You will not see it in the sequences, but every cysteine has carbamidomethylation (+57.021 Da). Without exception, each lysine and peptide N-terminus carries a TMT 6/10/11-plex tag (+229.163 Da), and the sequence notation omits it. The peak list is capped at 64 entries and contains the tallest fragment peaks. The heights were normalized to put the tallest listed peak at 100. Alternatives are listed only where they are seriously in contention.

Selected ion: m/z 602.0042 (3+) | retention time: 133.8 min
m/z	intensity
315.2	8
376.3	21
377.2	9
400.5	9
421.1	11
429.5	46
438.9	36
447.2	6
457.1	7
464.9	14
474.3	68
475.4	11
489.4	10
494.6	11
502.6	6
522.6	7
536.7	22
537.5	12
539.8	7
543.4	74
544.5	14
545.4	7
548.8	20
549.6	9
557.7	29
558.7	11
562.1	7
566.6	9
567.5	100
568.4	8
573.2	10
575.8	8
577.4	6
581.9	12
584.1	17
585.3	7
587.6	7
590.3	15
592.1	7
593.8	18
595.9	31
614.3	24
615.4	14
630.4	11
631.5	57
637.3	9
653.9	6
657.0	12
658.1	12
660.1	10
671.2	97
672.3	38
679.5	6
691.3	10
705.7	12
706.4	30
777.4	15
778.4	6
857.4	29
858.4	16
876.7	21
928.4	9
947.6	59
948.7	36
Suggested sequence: LSAQ[+0.9840]FVAWGAPASLR
Estimated probability: 0.90
Elemental formula: C81[13C]4H131N20[15N]O22
Theoretical neutral mass: 1802.9882 Da
Matched intensity: 52%
Bonds covered: 7 of 14
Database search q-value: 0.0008
Taxon: Paratrimastix pyriformis
Residues the ladder does not order: L1-Q4, P11-R15
Peak identities: 543.4 is y(5), 614.3 is y(6) +A, 857.4 is y(8) +WG, 429.5 is y(8)²⁺, 464.9 is y(9)²⁺ +A, 630.4 is b(4), 777.4 is b(5) +F, 438.9 is b(6)²⁺ +V, 947.6 is b(7) +A, 474.3 is b(7)²⁺, 567.5 is b(8)²⁺ +W, 595.9 is b(9)²⁺ +G, 631.5 is b(10)²⁺ +A, 706.4 is b(12)-H2O²⁺, 544.5 is y(5) iso1, 778.4 is b(5) iso1, 858.4 is y(8) iso1, 948.7 is b(7) iso1

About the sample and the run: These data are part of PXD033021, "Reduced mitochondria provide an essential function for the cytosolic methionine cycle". Organism(s): Paratrimastix pyriformis. Sample details: material: cells; tmt channels: differential centrifugation subcellular fractions (LOPIT). Digest: trypsin. The measurements used Orbitrap Fusion as the mass spectrometer and CID for fragmentation. The fragment scans are low resolution (about ±0.5 m/z).